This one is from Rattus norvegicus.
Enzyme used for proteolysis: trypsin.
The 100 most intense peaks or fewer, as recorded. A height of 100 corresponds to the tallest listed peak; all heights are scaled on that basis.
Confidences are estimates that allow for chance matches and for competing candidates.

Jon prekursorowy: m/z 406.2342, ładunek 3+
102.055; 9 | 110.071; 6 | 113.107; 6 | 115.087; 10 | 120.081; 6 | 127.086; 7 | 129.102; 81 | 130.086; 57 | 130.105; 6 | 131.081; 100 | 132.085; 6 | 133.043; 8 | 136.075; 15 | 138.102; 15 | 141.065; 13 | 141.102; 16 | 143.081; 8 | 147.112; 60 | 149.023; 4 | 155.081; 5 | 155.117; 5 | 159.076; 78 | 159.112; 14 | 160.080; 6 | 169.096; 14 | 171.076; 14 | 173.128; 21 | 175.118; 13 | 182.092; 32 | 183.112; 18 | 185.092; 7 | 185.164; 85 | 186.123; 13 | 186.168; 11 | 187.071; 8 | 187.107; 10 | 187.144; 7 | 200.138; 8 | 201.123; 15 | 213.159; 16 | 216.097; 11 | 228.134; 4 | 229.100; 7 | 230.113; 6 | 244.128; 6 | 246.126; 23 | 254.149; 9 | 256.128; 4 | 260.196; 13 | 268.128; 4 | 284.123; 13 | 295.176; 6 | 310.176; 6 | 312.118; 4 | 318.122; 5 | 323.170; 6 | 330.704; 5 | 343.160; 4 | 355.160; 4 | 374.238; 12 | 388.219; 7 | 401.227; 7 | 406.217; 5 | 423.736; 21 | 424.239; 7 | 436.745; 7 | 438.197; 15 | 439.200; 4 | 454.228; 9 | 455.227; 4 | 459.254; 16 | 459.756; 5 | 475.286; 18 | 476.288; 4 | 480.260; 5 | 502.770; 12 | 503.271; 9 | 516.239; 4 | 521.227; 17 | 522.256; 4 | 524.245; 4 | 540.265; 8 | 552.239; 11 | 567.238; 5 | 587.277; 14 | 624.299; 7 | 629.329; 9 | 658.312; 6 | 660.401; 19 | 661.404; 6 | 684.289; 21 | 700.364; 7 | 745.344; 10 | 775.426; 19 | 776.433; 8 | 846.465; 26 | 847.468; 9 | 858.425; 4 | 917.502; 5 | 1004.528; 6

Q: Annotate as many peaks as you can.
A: y1 +K (147.112); y2 +I (260.196); y3 +N (374.238); y4 +T (475.286); y5 +K(+57.02) (660.401); y5(2+) (330.704); y6 +D (775.426); y6(2+) (388.219); y7 +A (846.465); y7(2+) (423.736); y8 +A (917.502); y8(2+) (459.254); y9 +S (1004.528); y9(2+) (502.770); b2 +VL (213.159); y1-H2O (129.102); y1-NH3 (130.086); a2 (185.164); internal SAA (230.113); internal DK(+57.02)TN (516.239); y1-H2O isotope (130.105); a2 isotope (186.168); y7(2+) isotope (424.239); y8(2+) isotope (459.756); y4 isotope (476.288); y9(2+) isotope (503.271); y5 isotope (661.404); y6 isotope (776.433); y7 isotope (847.468)

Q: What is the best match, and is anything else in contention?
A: VLSAADK(+57.02)TNIK
Confidence: highly likely
Close rivals: none found

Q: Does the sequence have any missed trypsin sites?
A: No missed sites.

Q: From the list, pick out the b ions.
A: b2.

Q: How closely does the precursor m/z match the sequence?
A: The m/z should be 406.2347 in theory, so the error is -1.3 ppm.